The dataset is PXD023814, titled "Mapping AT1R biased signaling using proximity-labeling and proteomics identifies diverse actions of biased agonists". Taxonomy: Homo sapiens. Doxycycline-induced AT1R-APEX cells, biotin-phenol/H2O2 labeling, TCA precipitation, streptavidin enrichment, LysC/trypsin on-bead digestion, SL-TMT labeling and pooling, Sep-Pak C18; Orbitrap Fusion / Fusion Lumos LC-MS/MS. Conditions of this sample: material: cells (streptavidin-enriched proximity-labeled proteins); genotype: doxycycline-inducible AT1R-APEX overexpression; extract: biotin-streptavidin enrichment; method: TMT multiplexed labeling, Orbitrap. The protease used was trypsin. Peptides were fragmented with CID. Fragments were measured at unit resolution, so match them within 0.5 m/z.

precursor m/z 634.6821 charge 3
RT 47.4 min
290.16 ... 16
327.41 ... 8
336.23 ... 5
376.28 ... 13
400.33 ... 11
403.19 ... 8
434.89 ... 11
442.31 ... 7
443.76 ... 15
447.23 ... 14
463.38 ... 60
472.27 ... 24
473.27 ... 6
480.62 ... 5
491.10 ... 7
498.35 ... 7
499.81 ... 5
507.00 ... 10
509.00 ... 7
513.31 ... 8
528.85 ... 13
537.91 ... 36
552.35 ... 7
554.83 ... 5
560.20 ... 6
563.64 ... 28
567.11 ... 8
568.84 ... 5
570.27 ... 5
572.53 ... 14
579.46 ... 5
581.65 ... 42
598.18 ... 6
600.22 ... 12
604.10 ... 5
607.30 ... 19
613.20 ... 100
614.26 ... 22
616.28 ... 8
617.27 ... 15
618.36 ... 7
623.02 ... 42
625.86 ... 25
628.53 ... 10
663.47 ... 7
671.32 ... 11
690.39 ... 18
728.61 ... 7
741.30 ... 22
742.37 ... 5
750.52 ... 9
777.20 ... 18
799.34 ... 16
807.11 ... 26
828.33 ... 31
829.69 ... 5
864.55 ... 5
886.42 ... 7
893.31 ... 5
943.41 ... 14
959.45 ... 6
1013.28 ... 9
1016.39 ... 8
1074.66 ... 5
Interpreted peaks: y2 290.16, y3 403.19, y5 613.20, y6 741.30, y7 828.33, y8 959.45, y9 1016.39, y10^2 552.35, y11^2 616.28, b2 442.31, b3 513.31, b4 600.22, b5 671.32, b6 799.34, b6^2 400.33, b7 886.42, b7^2 443.76, b8 943.41, b8^2 472.27, b9^2 537.91, b10^2 581.65, b13^2 750.52, b14^2 807.11, b15^2 864.55, y11-H2O^2 607.30, b8-H2O^2 463.38, b9-H2O^2 528.85, prec-H2O^3 628.53, y5+i 614.26, y6+i 742.37
Peptide: [+229.1629]-VIASAQSGMSQPLLDR - 0.99
Modifications: a TMT 6/10/11-plex tag on the N-terminus | Chemical formula: C78[13C]4H141N22[15N]O26S | Monoisotopic mass: 1901.0243 Da | Matched intensity: 62% | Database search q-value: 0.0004 | Source protein: Ephrin type-B receptor 3 (EPHB3, P54753) | Location: 904-919 | Measured neutral mass: 1901.024 Da